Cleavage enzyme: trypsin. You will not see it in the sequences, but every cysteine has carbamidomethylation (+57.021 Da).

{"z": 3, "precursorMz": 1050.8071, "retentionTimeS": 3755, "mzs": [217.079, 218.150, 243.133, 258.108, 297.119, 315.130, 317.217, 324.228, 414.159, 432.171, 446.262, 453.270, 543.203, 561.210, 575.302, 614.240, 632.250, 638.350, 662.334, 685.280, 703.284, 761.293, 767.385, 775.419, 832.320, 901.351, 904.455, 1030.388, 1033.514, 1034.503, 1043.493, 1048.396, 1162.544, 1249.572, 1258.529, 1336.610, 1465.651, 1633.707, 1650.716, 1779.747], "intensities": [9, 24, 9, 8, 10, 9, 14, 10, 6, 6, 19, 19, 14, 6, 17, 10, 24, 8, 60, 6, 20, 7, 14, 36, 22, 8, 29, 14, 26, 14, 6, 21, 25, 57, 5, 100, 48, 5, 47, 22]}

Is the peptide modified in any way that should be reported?
No, none.

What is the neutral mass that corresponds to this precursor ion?
3149.399 Da, where the mass equals 3 times (m/z − 1.00728).

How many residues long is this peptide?
Residues: 30.

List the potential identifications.
AESSDAAAESEPLLEGQESSEEELSEEVAK (99%)

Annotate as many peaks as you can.
| m/z | ion |
|---|---|
| 217.079 | int(ES) |
| 218.150 | y2 |
| 243.133 | int(LE) |
| 258.108 | int(QE) |
| 297.119 | int(EGQ-H2O) |
| 315.130 | int(EGQ) |
| 317.217 | y3 |
| 324.228 | int(PLL) |
| 432.171 | int(QESS) |
| 446.262 | y4 |
| 453.270 | int(EPLL) |
| 543.203 | b6-H2O |
| 561.210 | b6 |
| 575.302 | y5 |
| 614.240 | b7-H2O |
| 632.250 | b7 |
| 638.350 | int(PLLEGQ) |
| 662.334 | y6 |
| 685.280 | b8-H2O |
| 703.284 | b8 |
| 775.419 | y7 |
| 832.320 | b9 |
| 901.351 | b10-H2O |
| 904.455 | y8 |
| 1030.388 | b11-H2O |
| 1033.514 | y9 |
| 1043.493 | y19-NH3^2+ |
| 1048.396 | b11 |
| 1162.544 | y10 |
| 1249.572 | y11 |
| 1258.529 | b13 |
| 1336.610 | y12 |
| 1465.651 | y13 |
| 1633.707 | y15-NH3 |
| 1650.716 | y15 |
| 1779.747 | y16 |

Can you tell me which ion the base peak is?
You are looking at y12 at m/z 1336.610, which corresponds to the last 12 residues (SSEEELSEEVAK), charge 1+.